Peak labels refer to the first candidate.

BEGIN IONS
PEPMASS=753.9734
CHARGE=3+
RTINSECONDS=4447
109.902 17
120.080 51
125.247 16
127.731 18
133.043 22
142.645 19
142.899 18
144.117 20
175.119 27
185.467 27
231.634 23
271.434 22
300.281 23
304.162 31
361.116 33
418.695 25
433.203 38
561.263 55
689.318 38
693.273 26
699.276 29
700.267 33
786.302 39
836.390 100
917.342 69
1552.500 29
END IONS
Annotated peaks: y1 +R = 175.119, y2 +E = 304.162, y3 +E = 433.203, y4 +Q = 561.263, y5 +Q = 689.318, y6 +F = 836.390, y6++ = 418.695, b6 = 699.276, b7 +S = 786.302, b8 +M = 917.342, internal-C(cam)EA = 361.116, imm(F) = 120.080, imm(C(cam)) = 133.043
Best match: MHGNVC(cam)SMC(cam)EAFFQQEER [99%]
Calculated mass: 2258.8966 Da | Intensity explained: 66% | Bond coverage: 9 of 17 | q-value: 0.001 | Species: Equus caballus | Order not shown by the fragments: M1-C6, C9-F12

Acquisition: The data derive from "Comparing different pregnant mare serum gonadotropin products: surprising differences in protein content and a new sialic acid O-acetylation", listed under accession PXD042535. This sample is of Equus caballus origin. Conditions of this sample: material: pregnant mare serum gonadotropin product; product: company C. Proteolysis: trypsin. MS instrument: Q Exactive.